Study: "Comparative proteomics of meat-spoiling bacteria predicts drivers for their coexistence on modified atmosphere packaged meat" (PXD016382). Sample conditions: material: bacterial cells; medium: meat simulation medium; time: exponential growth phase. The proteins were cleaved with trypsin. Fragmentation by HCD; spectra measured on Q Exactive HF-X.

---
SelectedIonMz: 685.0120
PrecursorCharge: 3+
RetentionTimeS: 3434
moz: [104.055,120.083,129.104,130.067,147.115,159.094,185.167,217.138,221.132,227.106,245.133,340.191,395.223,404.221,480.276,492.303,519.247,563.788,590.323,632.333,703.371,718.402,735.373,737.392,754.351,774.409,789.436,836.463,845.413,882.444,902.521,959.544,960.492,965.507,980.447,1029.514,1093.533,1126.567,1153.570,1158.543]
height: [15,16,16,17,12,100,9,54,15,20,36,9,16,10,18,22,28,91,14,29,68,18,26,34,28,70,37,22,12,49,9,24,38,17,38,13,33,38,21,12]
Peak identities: 147.115: y1+, 404.221: y3+, 519.247: y4+, 632.333: y5+, 703.371: y6+, 774.409: y7+, 960.492: y8+, 754.351: b6+, 980.447: b8+, 1093.533: b9+, 129.104: y1-H2O+, 221.132: a2+, 227.106: internal PE, 340.191: internal PEL, 120.083: Imm-F, 159.094: Imm-W
Proposed peptides:
#1 TFKDFDPELWAAIDQEK 0.99
Modified residues: none
Calculated mass: 2051.9840 Da
Error: +14.7 ppm
Bonds covered: 9 of 16
Protein match: Serine hydroxymethyltransferase (glyA, A0AAW9JP78)
Position in protein: 2-18
Measured neutral mass: 2052.014 Da
Order not shown by the fragments: T1-D6, P7-E8, Q15-E16